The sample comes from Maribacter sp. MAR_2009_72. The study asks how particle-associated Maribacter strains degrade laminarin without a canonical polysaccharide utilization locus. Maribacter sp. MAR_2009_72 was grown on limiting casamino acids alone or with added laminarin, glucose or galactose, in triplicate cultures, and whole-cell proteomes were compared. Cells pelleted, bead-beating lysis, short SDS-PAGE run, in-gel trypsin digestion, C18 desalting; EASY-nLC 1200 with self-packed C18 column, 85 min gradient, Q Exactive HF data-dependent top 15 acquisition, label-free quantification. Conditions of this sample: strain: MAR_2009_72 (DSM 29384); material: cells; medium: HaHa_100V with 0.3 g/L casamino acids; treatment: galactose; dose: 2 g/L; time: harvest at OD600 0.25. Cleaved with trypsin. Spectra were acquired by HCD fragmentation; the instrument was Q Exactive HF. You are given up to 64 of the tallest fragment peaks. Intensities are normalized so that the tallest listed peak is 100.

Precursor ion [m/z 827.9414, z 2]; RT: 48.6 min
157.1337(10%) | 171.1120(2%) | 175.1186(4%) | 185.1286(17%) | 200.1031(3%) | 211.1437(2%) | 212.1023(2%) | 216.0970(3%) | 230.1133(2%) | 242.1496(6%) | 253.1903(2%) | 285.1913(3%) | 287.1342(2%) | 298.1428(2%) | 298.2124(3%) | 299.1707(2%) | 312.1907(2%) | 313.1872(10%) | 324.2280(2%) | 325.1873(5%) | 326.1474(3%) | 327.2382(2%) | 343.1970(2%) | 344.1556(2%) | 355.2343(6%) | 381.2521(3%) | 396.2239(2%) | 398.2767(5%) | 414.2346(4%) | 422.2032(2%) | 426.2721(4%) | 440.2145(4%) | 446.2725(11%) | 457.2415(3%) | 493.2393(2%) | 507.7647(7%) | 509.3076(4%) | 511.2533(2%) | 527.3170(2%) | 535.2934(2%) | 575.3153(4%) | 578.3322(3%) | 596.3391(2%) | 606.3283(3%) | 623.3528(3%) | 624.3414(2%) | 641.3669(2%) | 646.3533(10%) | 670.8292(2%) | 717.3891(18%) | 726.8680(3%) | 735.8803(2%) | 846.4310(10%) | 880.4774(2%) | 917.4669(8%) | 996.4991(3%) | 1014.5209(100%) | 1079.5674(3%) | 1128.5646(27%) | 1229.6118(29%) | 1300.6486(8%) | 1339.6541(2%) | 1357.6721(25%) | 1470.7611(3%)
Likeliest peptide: ALIGATNPAEAAEGTIR - 0.99
PTMs: none; Molecular formula: C70H119N21O25; Theoretical neutral mass: 1653.8686 Da; Precursor error: -0.2 ppm; Intensity explained: 83%; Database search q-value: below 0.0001; Observed mass: 1653.868 Da; Order not fixed by the main ion series: A1-L2, G14-I16
Peak identities: {"a2+": 157.1337, "IG internal": 171.1120, "y1+": 175.1186, "b2+": 185.1286, "NP internal": 212.1023, "TN internal": 216.0970, "GAT internal": 230.1133, "IGA internal": 242.1496, "ATN internal": 287.1342, "b3+": 298.2124, "a4+": 327.2382, "IGAT internal": 343.1970, "GATN internal": 344.1556, "b4+": 355.2343, "a5+": 398.2767, "b5+": 426.2721, "PAEAA internal": 440.2145, "y4+": 446.2725, "y10++": 507.7647, "b6-H2O+": 509.3076, "b6+": 527.3170, "y5+": 575.3153, "b7-H2O+": 623.3528, "b7-NH3+": 624.3414, "b7+": 641.3669, "y6+": 646.3533, "y14-NH3++": 670.8292, "y7+": 717.3891, "y15++": 735.8803, "y8+": 846.4310, "y9+": 917.4669, "y10+": 1014.5209, "y11+": 1128.5646, "y12+": 1229.6118, "y13+": 1300.6486, "y14-H2O+": 1339.6541, "y14+": 1357.6721, "y15+": 1470.7611}